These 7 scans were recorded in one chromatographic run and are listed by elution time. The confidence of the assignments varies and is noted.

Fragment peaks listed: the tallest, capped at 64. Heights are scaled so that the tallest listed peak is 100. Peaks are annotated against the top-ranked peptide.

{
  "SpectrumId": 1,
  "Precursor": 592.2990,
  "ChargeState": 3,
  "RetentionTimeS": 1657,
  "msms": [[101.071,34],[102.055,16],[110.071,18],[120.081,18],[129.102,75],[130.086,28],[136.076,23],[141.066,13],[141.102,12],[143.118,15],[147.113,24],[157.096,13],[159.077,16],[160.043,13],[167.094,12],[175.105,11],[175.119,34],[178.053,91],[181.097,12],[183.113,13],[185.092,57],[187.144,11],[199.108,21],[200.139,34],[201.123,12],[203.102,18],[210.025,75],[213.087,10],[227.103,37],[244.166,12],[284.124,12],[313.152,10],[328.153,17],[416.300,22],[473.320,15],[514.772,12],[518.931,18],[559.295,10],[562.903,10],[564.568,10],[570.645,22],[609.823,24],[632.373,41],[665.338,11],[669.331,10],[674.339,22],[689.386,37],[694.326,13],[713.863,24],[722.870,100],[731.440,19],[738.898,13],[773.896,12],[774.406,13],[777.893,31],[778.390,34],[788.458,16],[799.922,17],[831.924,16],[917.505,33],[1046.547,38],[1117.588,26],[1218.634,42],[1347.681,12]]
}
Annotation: y_1 at 175.119, y_3 at 416.300, y_5 at 632.373, y_6 at 731.440, y_7 at 917.505, y_8 at 1046.547, y_9 at 1117.588, y_9 2+ at 559.295, y_10 at 1218.634, y_10 2+ at 609.823, y_11 at 1347.681, y_11 2+ at 674.339, y_12 2+ at 722.870, b_2 at 203.102, y_3-NH3 2+ at 200.139, y_8-H2O 2+ at 514.772, y_11-H2O 2+ at 665.338, y_12-H2O 2+ at 713.863, y_13-H2O 2+ at 777.893, y_13-NH3 2+ at 778.390, b_2-H2O at 185.092, b_3-H2O at 313.152, a_2 at 175.105, VT-H2O internal at 183.113, PE-CO internal at 199.108, VT internal at 201.123, PE internal at 227.103, PET internal at 328.153, immonium Q at 101.071, immonium E at 102.055
Matches:
  TTQPETAEE[+57.0215]VTDLKR, toss-up, 55%
  TTQPETAEEVTD[+57.0215]LKR, long shot, 10%
  TTQPETAEEVTDLK[+57.0215]R, long shot, 5%
  other, long shot, 30%

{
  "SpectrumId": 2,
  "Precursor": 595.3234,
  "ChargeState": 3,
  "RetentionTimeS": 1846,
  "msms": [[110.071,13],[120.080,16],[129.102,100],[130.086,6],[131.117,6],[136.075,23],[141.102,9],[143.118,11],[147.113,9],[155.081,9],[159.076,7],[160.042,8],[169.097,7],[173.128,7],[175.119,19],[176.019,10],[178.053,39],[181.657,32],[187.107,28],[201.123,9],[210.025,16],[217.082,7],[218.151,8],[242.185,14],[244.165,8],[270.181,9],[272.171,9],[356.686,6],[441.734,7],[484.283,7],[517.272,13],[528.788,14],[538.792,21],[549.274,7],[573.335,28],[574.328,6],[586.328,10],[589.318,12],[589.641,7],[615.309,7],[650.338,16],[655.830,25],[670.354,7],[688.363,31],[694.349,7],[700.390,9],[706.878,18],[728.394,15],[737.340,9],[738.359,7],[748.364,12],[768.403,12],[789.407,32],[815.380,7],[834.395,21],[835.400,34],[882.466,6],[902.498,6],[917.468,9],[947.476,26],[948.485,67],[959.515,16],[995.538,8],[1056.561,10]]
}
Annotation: y_1 at 175.119, y_2 at 272.171, y_5 at 573.335, y_6 at 688.363, y_7 at 789.407, y_8 at 902.498, y_9 at 959.515, y_10 at 1056.561, y_10 2+ at 528.788, b_5 at 615.309, b_6 at 728.394, b_8 at 882.466, b_8 2+ at 441.734, b_9 at 995.538, y_6-H2O at 670.354, b_2-NH3 at 169.097, precursor-H2O 3+ at 589.318, precursor-NH3 3+ at 589.641
Matches:
  KGE[+57.0215]KDIPGLTDTTVPR, toss-up, 45%
  KGEKD[+57.0215]IPGLTDTTVPR, long shot, 20%
  KGEK[+57.0215]DIPGLTDTTVPR, long shot, 10%
  other, long shot, 25%

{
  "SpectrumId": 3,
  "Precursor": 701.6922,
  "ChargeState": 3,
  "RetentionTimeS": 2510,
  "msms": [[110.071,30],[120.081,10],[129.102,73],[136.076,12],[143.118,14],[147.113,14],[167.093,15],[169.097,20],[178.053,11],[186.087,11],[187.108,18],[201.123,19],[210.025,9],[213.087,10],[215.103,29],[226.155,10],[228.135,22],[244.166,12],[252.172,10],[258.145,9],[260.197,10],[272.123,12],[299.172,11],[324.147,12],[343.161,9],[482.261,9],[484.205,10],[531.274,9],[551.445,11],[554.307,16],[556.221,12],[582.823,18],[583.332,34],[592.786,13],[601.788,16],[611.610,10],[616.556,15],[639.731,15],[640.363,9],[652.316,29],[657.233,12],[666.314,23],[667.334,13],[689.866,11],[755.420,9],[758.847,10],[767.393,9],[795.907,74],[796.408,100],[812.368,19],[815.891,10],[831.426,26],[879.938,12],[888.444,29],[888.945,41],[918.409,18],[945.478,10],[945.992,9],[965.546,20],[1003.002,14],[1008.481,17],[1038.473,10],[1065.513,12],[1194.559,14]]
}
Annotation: y_1 at 147.113, y_2 at 260.197, y_4 at 583.332, y_9 2+ at 554.307, y_11 2+ at 689.866, y_13 2+ at 795.907, y_14 2+ at 831.426, y_15 2+ at 888.444, b_2 at 215.103, y_1-H2O at 129.102, y_15-NH3 2+ at 879.938, a_2 at 187.108, INA internal at 299.172, DIN internal at 343.161, PDVD[+57.0215] internal at 484.205, immonium H at 110.071, y_13 2+ iso1 at 796.408, y_15 2+ iso1 at 888.945
Matches:
  VDINAPDVD[+57.0215]VRGPDWHLK, long shot, 35%
  VDINAPDVDVRGPDWH[+57.0215]LK, long shot, 15%
  VDINAPDVDVRGPD[+57.0215]WHLK, long shot, 15%
  other, long shot, 35%

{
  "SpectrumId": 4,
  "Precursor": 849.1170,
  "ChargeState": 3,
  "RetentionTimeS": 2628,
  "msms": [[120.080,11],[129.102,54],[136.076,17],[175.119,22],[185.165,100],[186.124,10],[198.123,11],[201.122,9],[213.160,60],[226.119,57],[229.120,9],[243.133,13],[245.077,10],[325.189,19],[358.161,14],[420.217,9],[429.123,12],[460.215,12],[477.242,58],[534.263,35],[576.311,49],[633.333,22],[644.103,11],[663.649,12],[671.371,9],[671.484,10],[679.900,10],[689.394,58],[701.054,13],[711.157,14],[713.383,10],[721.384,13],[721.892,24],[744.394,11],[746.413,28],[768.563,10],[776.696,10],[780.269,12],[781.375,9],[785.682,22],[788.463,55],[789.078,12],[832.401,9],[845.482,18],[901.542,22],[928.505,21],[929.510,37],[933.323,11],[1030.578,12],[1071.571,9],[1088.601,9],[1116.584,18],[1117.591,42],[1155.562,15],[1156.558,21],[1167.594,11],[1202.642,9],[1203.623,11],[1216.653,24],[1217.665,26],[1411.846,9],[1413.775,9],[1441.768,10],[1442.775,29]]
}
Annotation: y_1 at 175.119, y_4 at 420.217, y_5 at 477.242, y_6 at 576.311, y_7 at 689.394, y_8 at 788.463, y_9 at 901.542, y_10 at 1030.578, y_11 at 1202.642, b_2 at 213.160, y_5-NH3 at 460.215, a_2 at 185.165, LED internal at 358.161
Matches:
  VLEDSDLKKSDID[+57.0215]EIVLVGGSTR, long shot, 25%
  other, likely, 75%

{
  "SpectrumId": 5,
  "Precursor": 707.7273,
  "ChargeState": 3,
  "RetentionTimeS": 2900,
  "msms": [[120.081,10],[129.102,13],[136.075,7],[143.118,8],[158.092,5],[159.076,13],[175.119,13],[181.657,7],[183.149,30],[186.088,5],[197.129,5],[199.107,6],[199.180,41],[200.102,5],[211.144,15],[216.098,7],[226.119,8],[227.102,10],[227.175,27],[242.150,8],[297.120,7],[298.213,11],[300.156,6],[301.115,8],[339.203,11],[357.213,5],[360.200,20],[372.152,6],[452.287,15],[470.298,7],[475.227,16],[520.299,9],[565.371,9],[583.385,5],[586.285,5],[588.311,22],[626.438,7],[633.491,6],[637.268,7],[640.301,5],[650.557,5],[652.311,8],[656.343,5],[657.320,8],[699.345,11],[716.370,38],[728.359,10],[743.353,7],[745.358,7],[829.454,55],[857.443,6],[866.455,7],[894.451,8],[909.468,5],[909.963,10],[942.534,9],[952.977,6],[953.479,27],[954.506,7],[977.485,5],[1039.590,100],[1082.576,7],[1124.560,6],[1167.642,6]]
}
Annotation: y_1 at 175.119, y_3 at 360.200, y_4 at 475.227, y_5 at 588.311, y_6 at 716.370, y_7 at 829.454, y_8 at 942.534, y_9 at 1039.590, y_9 2+ at 520.299, y_10 at 1167.642, b_2 at 227.175, b_3 at 298.213, b_5 at 470.298, b_6 at 583.385, b_10 at 1082.576, y_1-NH3 at 158.092, y_6-NH3 at 699.345, b_5-H2O at 452.287, b_6-H2O at 565.371, b_8-NH3 at 866.455, a_2 at 199.180, PI-CO internal at 183.149, NA internal at 186.088, AQ internal at 200.102, PI internal at 211.144, QP internal at 226.119, LQ internal at 242.150, IE[+57.0215] internal at 300.156, E[+57.0215]N internal at 301.115, QPI internal at 339.203, IAAT internal at 357.213, E[+57.0215]NA internal at 372.152
Matches:
  IIAATIE[+57.0215]NAQPILQIDNAR, likely, 70%
  other, long shot, 30%

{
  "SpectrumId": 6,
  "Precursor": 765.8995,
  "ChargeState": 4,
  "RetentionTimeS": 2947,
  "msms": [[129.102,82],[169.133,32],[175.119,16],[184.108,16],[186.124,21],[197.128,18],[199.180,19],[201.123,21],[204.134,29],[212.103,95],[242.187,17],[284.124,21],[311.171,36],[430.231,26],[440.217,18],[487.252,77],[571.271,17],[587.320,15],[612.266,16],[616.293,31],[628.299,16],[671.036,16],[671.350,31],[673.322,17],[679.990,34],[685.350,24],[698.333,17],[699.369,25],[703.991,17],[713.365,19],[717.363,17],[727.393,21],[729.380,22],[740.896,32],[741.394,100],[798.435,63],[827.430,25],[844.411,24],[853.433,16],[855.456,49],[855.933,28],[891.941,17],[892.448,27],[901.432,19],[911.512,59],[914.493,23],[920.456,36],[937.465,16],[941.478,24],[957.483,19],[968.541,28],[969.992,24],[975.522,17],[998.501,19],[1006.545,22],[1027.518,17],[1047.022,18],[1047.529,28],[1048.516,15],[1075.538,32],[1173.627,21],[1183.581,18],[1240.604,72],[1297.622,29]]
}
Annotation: y_2 at 204.134, y_4 at 430.231, y_5 at 487.252, y_6 at 616.293, y_7 at 729.380, y_8 at 844.411, y_9 at 957.483, y_11 at 1240.604, y_12 at 1297.622, y_13 2+ at 713.365, y_15 2+ at 827.430, y_16 2+ at 855.933, y_17 2+ at 920.456, y_18 2+ at 969.992, y_20 2+ at 1075.538, y_20 3+ at 717.363, b_7 at 727.393, b_8 at 798.435, b_9 at 911.512, y_1-H2O at 129.102, y_2-H2O at 186.124, EGP internal at 284.124, PNV internal at 311.171, PNVE internal at 440.217, PNVEGD internal at 612.266
Matches:
  VKGDVDLALPNVEGDLKGPE[+57.0215]IDIEGPEGK, long shot, 30%
  VKGDVDLALPNVEGDLK[+57.0215]GPEIDIEGPEGK, long shot, 15%
  VKGDVDLALPNVEGD[+57.0215]LKGPEIDIEGPEGK, long shot, 15%
  other, toss-up, 40%

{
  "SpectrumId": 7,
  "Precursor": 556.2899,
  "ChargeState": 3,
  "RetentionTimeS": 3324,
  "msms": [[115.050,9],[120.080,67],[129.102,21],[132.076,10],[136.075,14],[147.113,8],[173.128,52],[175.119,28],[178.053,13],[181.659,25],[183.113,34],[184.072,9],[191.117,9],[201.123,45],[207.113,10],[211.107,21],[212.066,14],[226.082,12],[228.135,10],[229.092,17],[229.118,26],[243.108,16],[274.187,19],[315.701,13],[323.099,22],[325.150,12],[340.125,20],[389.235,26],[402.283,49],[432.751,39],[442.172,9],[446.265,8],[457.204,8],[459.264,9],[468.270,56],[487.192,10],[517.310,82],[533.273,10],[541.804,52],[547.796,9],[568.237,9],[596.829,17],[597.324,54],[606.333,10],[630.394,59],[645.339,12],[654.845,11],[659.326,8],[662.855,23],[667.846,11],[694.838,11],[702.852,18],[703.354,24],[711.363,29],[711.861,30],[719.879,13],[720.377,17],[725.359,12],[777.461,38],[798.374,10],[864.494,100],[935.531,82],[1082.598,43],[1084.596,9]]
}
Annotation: y_1 at 175.119, y_2 at 274.187, y_3 at 402.283, y_4 at 517.310, y_5 at 630.394, y_5 2+ at 315.701, y_6 at 777.461, y_6 2+ at 389.235, y_7 at 864.494, y_7 2+ at 432.751, y_8 at 935.531, y_8 2+ at 468.270, y_9 at 1082.598, y_9 2+ at 541.804, y_11 2+ at 662.855, y_12 2+ at 719.879, b_2 at 229.118, b_4 at 457.204, y_8-H2O 2+ at 459.264, y_10-H2O 2+ at 596.829, y_10-NH3 2+ at 597.324, y_12-NH3 2+ at 711.363, b_2-H2O at 211.107, b_3-H2O at 325.150, b_5-NH3 at 568.237, a_2 at 201.123, LN internal at 228.135, NN internal at 229.092, NQ internal at 243.108, immonium F at 120.080, y_12-NH3 2+ iso1 at 711.861, y_12 2+ iso1 at 720.377
Matches:
  S[+27.9949]LNNQFASFIDKVR, toss-up, 45%
  [+27.9949]-SLNNQFASFIDKVR, toss-up, 40%
  other, long shot, 15%

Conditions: Organism of origin: Mus musculus. Sample details: material: keratinocytes; genotype: Cre-inducible TurboID-MAP3K1 transgenic. Protein digestion was performed with trypsin. Run on Orbitrap Eclipse, fragmented with HCD.